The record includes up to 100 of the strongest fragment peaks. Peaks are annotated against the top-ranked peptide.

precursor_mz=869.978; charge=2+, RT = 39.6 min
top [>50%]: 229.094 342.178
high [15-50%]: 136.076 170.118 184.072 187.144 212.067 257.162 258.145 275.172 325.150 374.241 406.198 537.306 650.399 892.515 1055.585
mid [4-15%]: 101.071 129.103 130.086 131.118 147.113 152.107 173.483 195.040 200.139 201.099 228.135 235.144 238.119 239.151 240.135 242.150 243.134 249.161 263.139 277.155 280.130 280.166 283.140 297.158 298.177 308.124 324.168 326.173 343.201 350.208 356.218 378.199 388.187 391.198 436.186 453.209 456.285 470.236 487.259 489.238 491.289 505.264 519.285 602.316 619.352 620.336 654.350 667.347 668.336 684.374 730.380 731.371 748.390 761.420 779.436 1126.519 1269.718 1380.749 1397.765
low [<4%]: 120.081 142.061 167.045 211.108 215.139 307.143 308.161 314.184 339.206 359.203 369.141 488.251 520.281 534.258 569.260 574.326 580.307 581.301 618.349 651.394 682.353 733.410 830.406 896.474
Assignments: 147.113 y_1 +K; 275.172 y_2 +Q; 374.241 y_3 +V; 537.306 y_4 +Y; 650.399 y_5 +I; 779.436 y_6 +E; 892.515 y_7 +I; 1055.585 y_8 +Y; 1269.718 y_9 +K(hib); 1397.765 y_10 +Q; 229.094 b_2 +NN; 342.178 b_3 +L; 470.236 b_4 +Q; 684.374 b_5 +K(hib); 129.103 y_1-H2O; 130.086 y_1-NH3; 257.162 y_2-H2O; 258.145 y_2-NH3; 520.281 y_4-NH3; 761.420 y_6-H2O; 519.285 y_8-H2O++; 1380.749 y_10-NH3; 212.067 b_2-NH3; 324.168 b_3-H2O; 325.150 b_3-NH3; 453.209 b_4-NH3; 667.347 b_5-NH3; 830.406 b_6-NH3; 201.099 a_2; 314.184 a_3; 200.139 NL-CO internal; 215.139 IE-CO internal; 228.135 NL internal; 235.144 YV-CO internal; 242.150 LQ internal; 243.134 IE internal; 249.161 YI-CO internal; 263.139 YV internal; 277.155 YI internal; 343.201 QK(hib) internal; 356.218 IEI internal; 388.187 YIE-H2O internal; 391.198 YVQ internal; 406.198 YIE internal; 456.285 LQK(hib) internal; 491.289 K(hib)YI internal; 619.352 LQK(hib)Y internal; 620.336 K(hib)YIE internal; 101.071 imm. Q; 136.076 imm. Y
Top hit: NNLQK(hib)YIEIYVQK
Posterior probability: 90%
Share of listed intensity explained: 68% | Backbone bonds with an ion: 11 of 12

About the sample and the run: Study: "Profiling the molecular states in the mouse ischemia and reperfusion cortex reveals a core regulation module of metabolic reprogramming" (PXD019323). The sample was prepared from Mus musculus. Cleavage enzyme: trypsin. Tandem mass spectra were obtained on Q Exactive Plus by means of HCD fragmentation.